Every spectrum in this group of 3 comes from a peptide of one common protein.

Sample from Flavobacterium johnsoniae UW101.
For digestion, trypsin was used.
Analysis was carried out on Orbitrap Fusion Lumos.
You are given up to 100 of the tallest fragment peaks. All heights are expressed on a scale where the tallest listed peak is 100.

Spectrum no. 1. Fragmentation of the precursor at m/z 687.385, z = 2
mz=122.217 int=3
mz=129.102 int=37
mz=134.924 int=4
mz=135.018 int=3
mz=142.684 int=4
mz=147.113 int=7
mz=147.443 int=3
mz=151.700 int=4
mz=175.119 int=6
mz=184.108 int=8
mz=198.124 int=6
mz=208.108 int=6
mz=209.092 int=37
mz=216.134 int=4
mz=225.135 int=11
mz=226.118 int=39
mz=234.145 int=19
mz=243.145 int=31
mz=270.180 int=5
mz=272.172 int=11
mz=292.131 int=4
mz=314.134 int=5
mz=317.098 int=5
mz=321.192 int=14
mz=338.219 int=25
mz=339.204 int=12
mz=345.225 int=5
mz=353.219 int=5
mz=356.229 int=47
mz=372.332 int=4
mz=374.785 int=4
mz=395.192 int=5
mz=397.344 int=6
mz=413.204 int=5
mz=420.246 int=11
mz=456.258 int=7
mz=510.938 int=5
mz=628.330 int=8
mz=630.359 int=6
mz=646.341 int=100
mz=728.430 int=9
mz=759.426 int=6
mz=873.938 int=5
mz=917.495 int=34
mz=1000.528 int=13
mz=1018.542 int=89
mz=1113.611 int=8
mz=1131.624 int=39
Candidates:
#1 NKLTGTIPESVSK, confident
Matched peaks: y1 +K (147.113), y2 +S (234.145), y4 +SV (420.246), y6 +PE (646.341), y7 +I (759.426), y9 +GT (917.495), y10 +T (1018.542), y11 +L (1131.624), y12^2 +K (630.359), b2 +NK (243.145), b3 +L (356.229), b7 (728.430), y1-H2O (129.102), y2-H2O (216.134), y6-H2O (628.330), y10-H2O (1000.528), y11-H2O (1113.611), b2-H2O (225.135), b2-NH3 (226.118), b3-H2O (338.219), b3-NH3 (339.204), internal PES (314.134), internal PESV (413.204)

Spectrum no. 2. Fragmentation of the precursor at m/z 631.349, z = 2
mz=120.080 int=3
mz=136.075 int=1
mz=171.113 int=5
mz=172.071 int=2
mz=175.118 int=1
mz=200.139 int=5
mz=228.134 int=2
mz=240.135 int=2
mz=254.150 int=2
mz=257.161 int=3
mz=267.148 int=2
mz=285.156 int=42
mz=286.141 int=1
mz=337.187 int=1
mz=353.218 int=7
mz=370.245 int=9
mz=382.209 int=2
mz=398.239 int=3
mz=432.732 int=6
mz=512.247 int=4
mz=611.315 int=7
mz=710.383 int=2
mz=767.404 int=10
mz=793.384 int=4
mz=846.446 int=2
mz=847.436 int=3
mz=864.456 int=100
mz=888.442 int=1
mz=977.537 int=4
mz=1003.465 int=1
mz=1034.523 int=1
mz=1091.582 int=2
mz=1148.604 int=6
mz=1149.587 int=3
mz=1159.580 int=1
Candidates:
#1 IGNLPGVVSYSR, confident
Matched peaks: y1 +R (175.118), y4 +SYS (512.247), y5 +V (611.315), y6 +V (710.383), y7 +G (767.404), y8 +P (864.456), y8^2 (432.732), y9 +L (977.537), y10 +N (1091.582), y11 +G (1148.604), b2 +IG (171.113), b3 +N (285.156), b4 +L (398.239), y8-H2O (846.446), y8-NH3 (847.436), b3-H2O (267.148), a3 (257.161), a4 (370.245), internal GN (172.071), internal NL-CO (200.139), internal NL (228.134), internal PGV (254.150), internal PGVV (353.218), internal GNLP (382.209), imm(Y) (136.075)

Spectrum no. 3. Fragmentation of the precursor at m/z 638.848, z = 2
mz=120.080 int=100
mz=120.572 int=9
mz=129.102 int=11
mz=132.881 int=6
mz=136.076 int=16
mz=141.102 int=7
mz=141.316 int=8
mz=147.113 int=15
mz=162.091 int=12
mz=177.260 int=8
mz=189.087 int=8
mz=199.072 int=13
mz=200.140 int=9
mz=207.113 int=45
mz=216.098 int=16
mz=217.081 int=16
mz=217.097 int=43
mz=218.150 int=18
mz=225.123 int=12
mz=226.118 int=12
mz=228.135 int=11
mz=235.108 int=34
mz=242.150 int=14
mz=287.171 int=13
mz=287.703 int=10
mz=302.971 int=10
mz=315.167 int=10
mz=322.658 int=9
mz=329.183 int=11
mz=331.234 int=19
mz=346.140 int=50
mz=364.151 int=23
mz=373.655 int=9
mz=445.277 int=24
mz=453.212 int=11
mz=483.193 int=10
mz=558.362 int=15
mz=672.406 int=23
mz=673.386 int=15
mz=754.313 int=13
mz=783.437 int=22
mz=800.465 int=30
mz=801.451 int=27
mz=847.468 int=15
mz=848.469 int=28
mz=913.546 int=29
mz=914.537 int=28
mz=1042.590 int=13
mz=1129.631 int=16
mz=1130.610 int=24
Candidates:
#1 FSELQNLNLAK, confident
Matched peaks: y1 +K (147.113), y2 +A (218.150), y3 +L (331.234), y4 +N (445.277), y5 +L (558.362), y6 +N (672.406), y7 +Q (800.465), y8 +L (913.546), y9 +E (1042.590), y10 +S (1129.631), b2 +FS (235.108), b3 +E (364.151), y1-H2O (129.102), y2-H2O (200.140), y7-NH3 (783.437), b2-H2O (217.097), b3-H2O (346.140), a2 (207.113), internal SE-CO (189.087), internal SE-H2O (199.072), internal SE (217.081), internal NL (228.135), internal LQ (242.150), imm(F) (120.080)

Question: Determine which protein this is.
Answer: Leucine-rich repeat-containing protein, typical subtype (Fjoh_3247, A5FEV4).